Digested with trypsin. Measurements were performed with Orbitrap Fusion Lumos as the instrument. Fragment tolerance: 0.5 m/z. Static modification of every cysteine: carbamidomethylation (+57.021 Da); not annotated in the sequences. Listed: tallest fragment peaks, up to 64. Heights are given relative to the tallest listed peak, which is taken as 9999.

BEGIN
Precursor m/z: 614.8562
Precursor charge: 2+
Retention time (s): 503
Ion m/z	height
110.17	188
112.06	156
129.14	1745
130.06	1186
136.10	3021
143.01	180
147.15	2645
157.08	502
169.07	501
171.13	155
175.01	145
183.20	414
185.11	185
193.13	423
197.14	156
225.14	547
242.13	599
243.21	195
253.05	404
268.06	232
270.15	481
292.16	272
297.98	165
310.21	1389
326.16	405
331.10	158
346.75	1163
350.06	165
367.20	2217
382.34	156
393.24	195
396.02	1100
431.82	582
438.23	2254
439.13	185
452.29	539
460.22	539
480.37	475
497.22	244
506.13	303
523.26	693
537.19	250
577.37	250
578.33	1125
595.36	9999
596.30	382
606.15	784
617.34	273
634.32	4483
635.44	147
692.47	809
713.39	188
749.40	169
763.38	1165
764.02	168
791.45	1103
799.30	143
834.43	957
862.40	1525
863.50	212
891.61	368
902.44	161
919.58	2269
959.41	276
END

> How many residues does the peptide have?
It contains 10 residues.

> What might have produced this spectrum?
KIHTDVKPYK
Estimated probability: 90%
Next best: KIHTDVPKYK, 5%
Two adjacent residues could be the other way round.

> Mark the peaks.
147.15 → y1 +K
310.21 → y2 +Y
634.32 → y5 +VKP
242.13 → b2 +KI
480.37 → b4 +HT
595.36 → b5 +D
919.58 → b8 +VKP
129.14 → y1-H2O
292.16 → y2-H2O
617.34 → y5-NH3
225.14 → b2-NH3
577.37 → b5-H2O
578.33 → b5-NH3
452.29 → a4
891.61 → a8
136.10 → Y immonium
596.30 → b5 13C
635.44 → y5 13C

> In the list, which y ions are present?
y1, y2 and y5.

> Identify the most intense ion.
At m/z 595.36: b5, corresponding to the first 5 residues (KIHTD), charge 1+.

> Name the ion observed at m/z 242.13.
At m/z 242.13 the ion is b2, which denotes the first 2 residues (KI), charge 1+.